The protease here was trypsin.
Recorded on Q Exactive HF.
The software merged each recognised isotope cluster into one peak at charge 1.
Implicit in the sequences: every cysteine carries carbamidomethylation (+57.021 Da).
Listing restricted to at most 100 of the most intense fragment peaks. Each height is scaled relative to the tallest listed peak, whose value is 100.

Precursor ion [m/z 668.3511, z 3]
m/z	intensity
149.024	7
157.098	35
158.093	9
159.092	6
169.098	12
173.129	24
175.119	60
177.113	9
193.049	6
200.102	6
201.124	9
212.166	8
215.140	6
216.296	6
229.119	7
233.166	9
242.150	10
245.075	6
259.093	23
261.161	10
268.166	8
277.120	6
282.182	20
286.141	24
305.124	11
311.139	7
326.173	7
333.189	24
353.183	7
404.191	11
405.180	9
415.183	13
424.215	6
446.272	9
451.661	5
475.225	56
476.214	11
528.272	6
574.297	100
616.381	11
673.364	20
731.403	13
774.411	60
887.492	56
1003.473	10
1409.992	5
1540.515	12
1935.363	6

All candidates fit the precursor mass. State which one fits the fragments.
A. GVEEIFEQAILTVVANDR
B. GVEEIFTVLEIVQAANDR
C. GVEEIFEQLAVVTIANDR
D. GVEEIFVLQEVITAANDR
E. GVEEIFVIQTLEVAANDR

A. How many b and y ions match? 12 for A, 7 for B, 8 for C, 9 for D and 9 for E.

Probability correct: 99%
Labelled peaks:
mz,ion
175.12,y_1
404.19,y_3
475.23,y_4
574.30,y_5
673.36,y_6
774.41,y_7
887.49,y_8
157.10,b_2
286.14,b_3
415.18,b_4
528.27,b_5
1003.47,b_9
158.09,y_1-NH3
173.13,int. TV-CO
200.10,int. QA
201.12,int. TV
215.14,int. LT
229.12,int. VE
233.17,int. IF-CO
259.09,int. EE
261.16,int. IF
277.12,int. FE
405.18,int. FEQ
476.21,int. FEQA